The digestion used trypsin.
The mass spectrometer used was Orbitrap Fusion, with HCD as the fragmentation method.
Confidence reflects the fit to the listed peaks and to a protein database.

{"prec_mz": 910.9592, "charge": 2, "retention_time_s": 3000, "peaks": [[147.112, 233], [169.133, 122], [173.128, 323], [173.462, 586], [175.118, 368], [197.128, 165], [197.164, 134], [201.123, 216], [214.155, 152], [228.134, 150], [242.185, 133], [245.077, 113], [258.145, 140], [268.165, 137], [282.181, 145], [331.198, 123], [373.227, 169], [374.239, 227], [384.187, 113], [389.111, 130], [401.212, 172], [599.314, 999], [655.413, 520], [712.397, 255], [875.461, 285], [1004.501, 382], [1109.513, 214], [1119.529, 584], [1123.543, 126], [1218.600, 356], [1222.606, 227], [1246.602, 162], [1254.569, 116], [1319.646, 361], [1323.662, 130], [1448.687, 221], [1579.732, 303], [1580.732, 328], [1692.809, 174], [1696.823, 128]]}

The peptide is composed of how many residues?
It has 15 residues.

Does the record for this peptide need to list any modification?
No, there is none to report.

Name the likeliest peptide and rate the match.
KLMETVDEYIPTPER (99%)

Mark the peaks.
- y(5), 599.314
- y(9), 1119.529
- y(8), 1004.501
- y(1), 175.118
- b(11), 1319.646
- y(10), 1218.600
- y(13) isotope, 1580.732
- int(TV-CO), 173.128
- y(13), 1579.732
- y(7), 875.461
- y(6), 712.397
- b(10), 1222.606
- y(12), 1448.687
- int(TV), 201.123
- b(9), 1109.513
- y(14), 1692.809
- y(3), 401.212
- b(3), 373.227
- b(2), 242.185
- y(3)-NH3, 384.187
- int(DE), 245.077

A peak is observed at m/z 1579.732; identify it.
At m/z 1579.732 the ion is y(13), which denotes the last 13 residues (METVDEYIPTPER), charge 1+.

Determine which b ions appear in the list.
b2, b3, b9, b10 and b11.